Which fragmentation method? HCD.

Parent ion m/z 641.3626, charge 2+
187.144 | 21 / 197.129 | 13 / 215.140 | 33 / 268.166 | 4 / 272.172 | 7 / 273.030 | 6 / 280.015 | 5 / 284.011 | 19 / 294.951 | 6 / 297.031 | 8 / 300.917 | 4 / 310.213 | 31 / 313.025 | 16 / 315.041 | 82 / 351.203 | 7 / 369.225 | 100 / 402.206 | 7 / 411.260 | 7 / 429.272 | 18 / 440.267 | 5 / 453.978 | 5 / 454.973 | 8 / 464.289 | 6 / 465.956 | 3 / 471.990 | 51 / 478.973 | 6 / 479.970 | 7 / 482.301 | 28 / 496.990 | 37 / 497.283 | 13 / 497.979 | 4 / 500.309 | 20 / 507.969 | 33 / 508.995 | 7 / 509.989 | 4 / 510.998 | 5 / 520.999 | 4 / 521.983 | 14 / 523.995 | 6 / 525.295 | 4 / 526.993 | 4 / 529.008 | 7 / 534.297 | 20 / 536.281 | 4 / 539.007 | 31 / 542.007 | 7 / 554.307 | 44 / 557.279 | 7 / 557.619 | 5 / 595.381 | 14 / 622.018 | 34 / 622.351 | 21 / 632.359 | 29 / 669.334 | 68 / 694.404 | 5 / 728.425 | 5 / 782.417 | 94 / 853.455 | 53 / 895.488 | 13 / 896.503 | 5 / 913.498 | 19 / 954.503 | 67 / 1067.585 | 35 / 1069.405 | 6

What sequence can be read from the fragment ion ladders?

For precursor m/z 641.3626 and charge 2+: neutral mass 1280.711 Da.

y ions read from the C-terminal end; the starting point is water plus a proton (19.018):
y2 272.172: +253.154 = a mass that would fit P + R
y3 369.225: +97.053 = P
y4 440.267: +71.042 = A
y5 497.283: +57.016 = G
y6 554.307: +57.024 = G
y7 669.334: +115.027 = D
y8 782.417: +113.083 = L/I
y9 853.455: +71.038 = A
y10 954.503: +101.048 = T
y11 1067.585: +113.082 = L/I
Between the last y ion and the whole peptide (MH+): 214.13 = a mass that would fit L/I + T

b series, N-terminal end first, starting from the mass of a proton (1.007):
b2 215.140: +214.133 = a mass that would fit L/I + T
b4 429.272: +214.132 = a mass that would fit L/I + T
b5 500.309: +71.037 = A
b7 728.425: +228.116 = a mass that would fit D + L/I, or E + V
b? 913.498: +185.073 = a mass that would fit A + N, or G + Q
From the last b ion up to MH+ less water: 350.21 = residues left unassigned

So far the sequence reads <gap 214.133>LTALDGGAP<gap 253.154>, with masses in place of the unread parts. Mass does not tell L from I, so L stands for either.

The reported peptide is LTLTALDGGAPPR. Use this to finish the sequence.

LT weighs 214.132, for the gap of 214.133.
PR weighs 253.154, for the gap of 253.154.
Whole peptide: calculated 1280.709 Da, measured 1280.711.

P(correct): 99%
What each peak is:
ion	m/z
y3	369.225
y8	782.417
y7	669.334
y10	954.503
y9	853.455
y6	554.307
y11	1067.585
b2	215.140
b3-H2O	310.213
parent-H2O²⁺	632.359
b5-H2O	482.301
a2	187.144
y11²⁺	534.297
b5	500.309
b10	913.498
b4	429.272
b6-H2O	595.381
b10-H2O	895.488
y5	497.283
b2-H2O	197.129
y2	272.172
b4-H2O	411.260
b7	728.425
y4	440.267
y11-H2O²⁺	525.295